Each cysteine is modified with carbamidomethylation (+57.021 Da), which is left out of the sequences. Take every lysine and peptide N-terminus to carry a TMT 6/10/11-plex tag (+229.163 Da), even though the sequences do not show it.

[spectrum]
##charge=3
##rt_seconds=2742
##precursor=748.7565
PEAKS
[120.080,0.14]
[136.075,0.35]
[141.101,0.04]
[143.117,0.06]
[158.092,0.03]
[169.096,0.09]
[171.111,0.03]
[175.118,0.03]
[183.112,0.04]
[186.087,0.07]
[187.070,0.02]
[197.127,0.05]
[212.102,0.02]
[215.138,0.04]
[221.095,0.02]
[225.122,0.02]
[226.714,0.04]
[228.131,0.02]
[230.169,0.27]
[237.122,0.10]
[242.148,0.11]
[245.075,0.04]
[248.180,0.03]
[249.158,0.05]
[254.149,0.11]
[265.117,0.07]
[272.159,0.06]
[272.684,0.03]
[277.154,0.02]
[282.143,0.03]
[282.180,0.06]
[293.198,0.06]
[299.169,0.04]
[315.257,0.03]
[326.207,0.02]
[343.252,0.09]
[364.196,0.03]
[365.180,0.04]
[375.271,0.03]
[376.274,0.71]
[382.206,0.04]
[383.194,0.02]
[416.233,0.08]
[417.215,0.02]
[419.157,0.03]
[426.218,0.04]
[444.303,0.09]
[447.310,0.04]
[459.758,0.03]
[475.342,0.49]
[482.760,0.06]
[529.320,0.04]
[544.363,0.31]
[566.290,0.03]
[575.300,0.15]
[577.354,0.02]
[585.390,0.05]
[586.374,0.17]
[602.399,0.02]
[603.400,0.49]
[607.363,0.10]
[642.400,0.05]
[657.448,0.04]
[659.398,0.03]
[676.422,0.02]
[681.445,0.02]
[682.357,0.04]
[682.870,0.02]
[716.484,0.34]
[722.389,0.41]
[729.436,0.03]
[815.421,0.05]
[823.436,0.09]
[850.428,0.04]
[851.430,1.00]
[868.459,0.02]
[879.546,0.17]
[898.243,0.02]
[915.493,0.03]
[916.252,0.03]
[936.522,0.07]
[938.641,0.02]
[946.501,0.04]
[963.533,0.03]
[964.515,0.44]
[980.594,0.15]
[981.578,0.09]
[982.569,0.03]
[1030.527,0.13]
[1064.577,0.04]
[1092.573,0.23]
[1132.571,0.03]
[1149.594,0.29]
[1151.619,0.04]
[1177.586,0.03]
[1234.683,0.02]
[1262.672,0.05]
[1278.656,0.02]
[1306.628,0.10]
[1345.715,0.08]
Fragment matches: 376.274 = y1; 447.310 = y2; 544.363 = y3; 272.684 = y3 2+; 657.448 = y4; 416.233 = b2; 529.320 = b3; 642.400 = b4; 729.436 = b5; 915.493 = b7; 1030.527 = b8; 1177.586 = b9; 1306.628 = b10; 963.533 = y16-H2O 2+; 1149.594 = a9; 120.080 = immonium F; 230.169 = cleaved tag
Best candidate: AN[+0.9840]LLSGEDFEPALIPAK, 0.90
Mods: deamidation on N2
Chemical formula: C97[13C]8H168N20[15N]2O31
Error: +1.0 ppm
Intensity explained: 24%
Backbone bonds with an ion: 12 of 16
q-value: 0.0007

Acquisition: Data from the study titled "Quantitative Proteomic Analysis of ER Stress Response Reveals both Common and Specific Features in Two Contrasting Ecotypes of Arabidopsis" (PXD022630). Origin (species): Arabidopsis thaliana. Conditions of this sample: material: whole seedlings. Proteolysis: trypsin. Precursors were fragmented using HCD; instrument: Q Exactive.